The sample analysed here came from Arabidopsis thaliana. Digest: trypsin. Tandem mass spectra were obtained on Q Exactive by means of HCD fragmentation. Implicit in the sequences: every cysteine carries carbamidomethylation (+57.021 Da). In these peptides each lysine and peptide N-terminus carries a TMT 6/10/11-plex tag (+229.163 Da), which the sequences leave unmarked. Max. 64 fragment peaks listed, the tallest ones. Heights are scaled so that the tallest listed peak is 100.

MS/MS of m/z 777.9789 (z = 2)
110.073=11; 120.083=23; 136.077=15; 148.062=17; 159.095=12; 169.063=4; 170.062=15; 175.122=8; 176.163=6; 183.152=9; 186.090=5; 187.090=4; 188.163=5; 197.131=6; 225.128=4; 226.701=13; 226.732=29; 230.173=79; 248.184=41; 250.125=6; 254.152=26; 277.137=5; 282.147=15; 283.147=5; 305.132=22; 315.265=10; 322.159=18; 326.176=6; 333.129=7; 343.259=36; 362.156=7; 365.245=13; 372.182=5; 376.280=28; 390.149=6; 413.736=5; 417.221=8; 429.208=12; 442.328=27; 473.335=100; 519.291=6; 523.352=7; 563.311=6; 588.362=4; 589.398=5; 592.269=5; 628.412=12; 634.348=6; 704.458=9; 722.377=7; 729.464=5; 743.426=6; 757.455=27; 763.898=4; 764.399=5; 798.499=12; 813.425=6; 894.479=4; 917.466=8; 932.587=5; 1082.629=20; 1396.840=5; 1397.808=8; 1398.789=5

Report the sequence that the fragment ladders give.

Converting the precursor at m/z 777.9789 (2+) to neutral mass gives 1553.943 Da.

y ions, from the C-terminus, starting at water plus a proton (19.018):
y1 376.280: +357.262 = K(+229.16)
y2 473.335: +97.055 = P
y3 588.362: +115.027 = D
y5 798.499: +210.137 = perhaps L/I + P (order unknown)
Beyond the last y ion, up to the whole peptide (MH+): 756.45 = an unassigned stretch

From a start of one proton (1.007), the b ions read from the N-terminal end:
b1 343.259: +342.252 = L/I with the terminal +229.16
b2 442.328: +99.069 = V
b3 628.412: +186.084 = W
b4 757.455: +129.043 = E
b 1082.629: +325.174 = an unassigned stretch
Remaining mass between the last b ion and MH+ - H2O: 454.31 = perhaps K(+229.16) + P (order unknown)

Putting the steps together: LVWE<210.137>DPK. This is not a full sequence. Leu and Ile weigh the same, so both are written L.

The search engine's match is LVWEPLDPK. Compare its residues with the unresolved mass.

PL accounts for the 210.137 gap (calc. 210.137).
Total: 1553.922 Da calculated, 1553.943 Da from the precursor.

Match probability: 0.99
Peak annotations: y2 = 473.34 | tag ion = 230.17 | b1 = 343.26 | y1 = 376.28 | b4 = 757.46 | b2 = 442.33 | b7 = 1082.63 | y5 = 798.50 | b3 = 628.41 | W immonium = 159.10 | a1 = 315.27 | internal-PLD = 326.18 | a4 = 729.46 | y3 = 588.36